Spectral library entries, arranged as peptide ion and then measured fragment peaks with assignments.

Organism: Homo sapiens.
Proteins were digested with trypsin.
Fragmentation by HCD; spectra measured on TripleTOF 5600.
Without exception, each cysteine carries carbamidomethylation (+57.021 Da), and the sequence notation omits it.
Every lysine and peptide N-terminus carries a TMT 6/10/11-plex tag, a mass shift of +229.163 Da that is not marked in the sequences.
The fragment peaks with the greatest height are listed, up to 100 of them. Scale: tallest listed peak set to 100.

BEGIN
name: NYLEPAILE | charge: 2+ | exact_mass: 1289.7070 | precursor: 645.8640
  (110.071 7)
  (112.087 2)
  (115.087 3)
  (116.070 2)
  (120.081 3)
  (136.076 3) = imm(Y)
  (141.102 7) = int. PA-CO
  (148.060 14) = y1
  (157.133 2)
  (158.093 5)
  (159.092 9)
  (169.097 14) = int. PA
  (173.150 2)
  (175.119 8)
  (176.160 3)
  (178.343 3)
  (185.056 2)
  (186.153 2)
  (188.160 4)
  (199.181 6) = int. IL-CO
  (215.139 2)
  (227.176 2) = int. IL
  (230.171 52) = whole tag
  (243.134 3) = y2-H2O
  (248.181 11)
  (261.145 16) = y2
  (282.182 5) = int. PAI
  (310.684 2)
  (315.260 3)
  (316.164 2)
  (316.218 2) = a1
  (343.256 3)
  (344.214 20) = b1
  (345.204 2)
  (359.214 2)
  (372.783 2)
  (376.277 9)
  (408.275 8)
  (408.776 12)
  (433.300 2)
  (463.309 4)
  (465.317 3)
  (473.327 3)
  (479.284 15) = a2
  (489.281 3)
  (506.286 2)
  (507.279 45) = b2
  (515.843 4)
  (516.345 4)
  (529.338 4)
  (529.841 9)
  (530.343 13)
  (537.780 2)
  (538.280 5)
  (551.364 2)
  (551.863 3)
  (565.360 6)
  (565.861 8)
  (577.354 4)
  (578.356 5)
  (588.325 2)
  (589.326 2)
  (592.368 9) = a3
  (616.316 2)
  (617.322 2)
  (618.331 3)
  (619.344 3)
  (620.363 39) = b3
  (622.399 2)
  (622.908 2)
  (658.421 2)
  (659.414 3)
  (690.439 3)
  (691.439 4)
  (717.288 3)
  (718.287 3)
  (721.412 13) = a4
  (730.401 2)
  (731.404 3)
  (732.388 3)
  (733.408 2)
  (748.409 3)
  (749.407 100) = b4
  (816.546 3)
  (846.459 21) = b5
  (848.409 2)
  (871.492 2)
  (875.554 2)
  (889.502 17) = a6
  (902.555 2)
  (916.440 2)
  (917.493 38) = b6
  (918.468 9)
  (919.441 3)
  (973.584 2)
  (1002.582 2) = a7
  (1030.584 3) = b7
  (1058.669 2)
  (1059.675 3)
  (1130.704 2)
END
Confidence: almost certain

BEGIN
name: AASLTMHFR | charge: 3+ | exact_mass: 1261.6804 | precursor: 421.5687
  (110.071 76) = imm(H)
  (112.087 4) = imm(R-NH3)
  (115.087 5)
  (116.070 5)
  (119.049 3)
  (120.081 30) = imm(F)
  (136.075 24)
  (155.081 3)
  (157.097 6)
  (158.092 13) = y1-NH3
  (166.061 6)
  (170.120 5)
  (173.128 2)
  (173.149 4)
  (175.119 58) = y1
  (175.156 4)
  (178.331 27)
  (178.350 4)
  (186.153 4)
  (188.159 5)
  (190.097 7)
  (196.090 3)
  (207.140 4)
  (229.167 2)
  (229.650 4)
  (230.127 18) = y3(2+)
  (230.170 80) = whole tag
  (241.113 5) = int. MH-CO
  (248.181 45)
  (250.136 3)
  (252.081 4)
  (255.173 5)
  (257.140 15) = int. HF-CO
  (259.197 7)
  (262.154 2)
  (269.107 22) = int. MH
  (269.171 7)
  (271.178 5)
  (273.212 13) = a1
  (280.219 2)
  (285.135 16) = int. HF
  (287.192 13)
  (301.207 38) = b1
  (303.224 2)
  (305.161 11) = y2-NH3
  (309.189 4)
  (309.523 6)
  (322.188 36) = y2
  (325.152 4)
  (339.235 3)
  (343.255 5)
  (344.250 16) = a2
  (352.141 4) = int. TMH-H2O
  (367.229 10)
  (370.155 9) = int. TMH
  (372.245 65) = b2
  (376.277 29)
  (380.596 3)
  (381.200 3)
  (395.746 2)
  (399.214 2)
  (400.276 9)
  (415.289 3)
  (416.176 4) = int. MHF
  (424.206 3)
  (429.264 3)
  (430.304 3)
  (431.282 31) = a3
  (435.806 3)
  (439.845 4)
  (441.266 22) = b3-H2O
  (442.220 12) = y3-NH3
  (443.303 6)
  (457.298 7)
  (458.286 4)
  (459.274 100) = b3
  (463.282 7)
  (463.782 12)
  (517.354 3)
  (523.347 7)
  (526.355 3)
  (544.367 16) = a4
  (552.885 3)
  (553.372 3)
  (553.875 4)
  (554.359 6)
  (555.347 3)
  (556.375 6)
  (572.361 25) = b4
  (573.273 3)
  (590.289 24) = y4
  (629.397 3)
  (645.414 3) = a5
  (655.398 8) = b5-H2O
  (673.412 7) = b5
  (675.433 3)
  (678.386 5)
  (688.454 6)
  (691.336 14) = y5
  (948.617 3)
END
Confidence: almost certain

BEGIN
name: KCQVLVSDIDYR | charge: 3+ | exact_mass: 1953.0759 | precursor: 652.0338
  (110.071 12)
  (112.087 4) = imm(R-NH3)
  (115.087 3)
  (116.071 3)
  (120.081 9)
  (133.043 4) = imm(C(cam))
  (136.076 18) = imm(Y)
  (144.077 4)
  (156.123 4)
  (158.092 14) = y1-NH3
  (172.072 9)
  (173.092 3)
  (173.150 10)
  (175.119 36) = y1
  (175.156 3)
  (178.325 8)
  (178.345 9)
  (181.060 5)
  (185.165 4)
  (186.153 6)
  (188.159 6)
  (198.087 7)
  (201.124 3)
  (206.092 8)
  (230.170 89) = whole tag
  (243.109 4)
  (248.181 19)
  (251.102 4)
  (280.220 4)
  (287.192 5)
  (301.207 4)
  (301.245 4)
  (321.156 11) = y2-NH3
  (329.240 5)
  (338.136 3)
  (338.183 100) = y2
  (352.253 6)
  (359.214 5)
  (360.238 4)
  (374.232 3) = b2(2+)
  (376.277 18)
  (382.747 5)
  (424.266 28)
  (432.315 5)
  (433.306 8)
  (438.263 32) = b3(2+)
  (463.309 14)
  (473.801 30)
  (487.305 3)
  (487.799 23) = b4(2+)
  (500.338 4)
  (530.344 6)
  (544.341 23) = b5(2+)
  (566.294 6) = y4
  (586.297 6)
  (587.432 4) = b1
  (593.874 5) = b6(2+)
  (602.380 8)
  (619.376 8)
  (631.383 8)
  (644.375 8)
  (685.374 10)
  (693.394 3)
  (694.904 9) = b8(2+)
  (695.896 3)
  (706.366 5)
  (720.403 3)
  (721.403 5)
  (728.375 5)
  (758.468 7)
  (768.359 5) = y6
  (791.478 5)
  (792.477 6)
  (792.893 3)
  (805.430 3)
  (815.449 4)
  (819.470 5)
  (867.437 6) = y7
  (875.525 5) = b3
  (900.498 6)
  (905.542 7)
  (932.555 4)
  (933.545 7)
  (947.543 5)
  (974.582 4) = b4
  (980.503 4) = y8
  (1032.612 4)
  (1074.588 3)
  (1103.632 3)
  (1104.626 5)
  (1105.646 3)
  (1128.594 4)
  (1129.596 5)
  (1130.618 5)
  (1131.631 5)
  (1145.614 11)
  (1146.621 24)
  (1150.663 9)
  (1233.669 3)
  (1645.857 3)
END
Confidence: almost certain

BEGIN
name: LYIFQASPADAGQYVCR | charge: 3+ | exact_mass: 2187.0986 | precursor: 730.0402
  (110.071 15)
  (112.087 2) = imm(R-NH3)
  (120.081 57) = imm(F)
  (133.043 3) = imm(C(cam))
  (136.076 6) = imm(Y)
  (139.087 2)
  (141.102 9) = int. PA-CO
  (155.081 2)
  (157.097 3) = int. SP-CO
  (158.092 3) = y1-NH3
  (159.076 2) = int. AS
  (159.092 3)
  (165.102 6)
  (167.082 2) = int. SP-H2O
  (169.061 2)
  (169.097 7) = int. PA
  (175.119 14) = y1
  (175.156 2)
  (176.159 2)
  (178.334 11)
  (183.076 2)
  (184.095 2)
  (185.092 3) = int. SP
  (186.087 6) = int. GQ
  (187.071 3) = int. AD
  (188.159 4)
  (212.140 2)
  (225.098 2)
  (230.170 40) = whole tag
  (238.119 2) = int. ASP-H2O
  (247.129 4)
  (248.181 9)
  (256.130 2) = int. ASP
  (257.125 5) = int. AGQ
  (260.107 2) = int. VC
  (269.125 2)
  (273.213 2)
  (276.134 8) = int. FQ
  (284.124 20) = int. PAD
  (315.259 11) = a1
  (318.123 13) = y2-NH3
  (327.168 2) = int. ASPA
  (335.150 8) = y2
  (343.255 31) = b1
  (345.198 4)
  (349.153 4) = int. GQY
  (355.162 3) = int. PADA
  (364.161 2)
  (371.157 2) = int. SPAD
  (372.151 4) = int. DAGQ
  (376.276 5)
  (392.194 2)
  (417.192 4) = y3-NH3
  (420.191 3)
  (429.211 3)
  (430.287 2)
  (434.218 5) = y3
  (447.196 2)
  (458.282 5)
  (478.323 8) = a2
  (505.326 2)
  (506.318 76) = b2
  (508.318 3)
  (535.216 2)
  (540.241 3) = int. PADAGQ
  (587.322 2)
  (591.408 13) = a3
  (597.281 9) = y4
  (598.276 2)
  (618.402 4)
  (619.402 100) = b3
  (621.348 3)
  (629.380 5)
  (658.362 3)
  (692.383 4)
  (703.307 2) = y13-NH3(2+)
  (722.416 2)
  (725.339 3) = y5
  (738.473 7) = a4
  (766.470 38) = b4
  (782.360 14) = y6
  (783.500 5)
  (787.404 4)
  (806.428 3)
  (836.377 3) = y7-NH3
  (853.398 37) = y7
  (866.534 5) = a5
  (889.460 3)
  (894.527 18) = b5
  (907.464 3)
  (915.462 6)
  (920.527 2)
  (965.565 6) = b6
  (968.424 15) = y8
  (1024.612 2)
  (1039.462 13) = y9
  (1052.590 3) = b7
  (1136.513 23) = y10
  (1223.541 4) = y11
  (1294.597 3)
END
Confidence: almost certain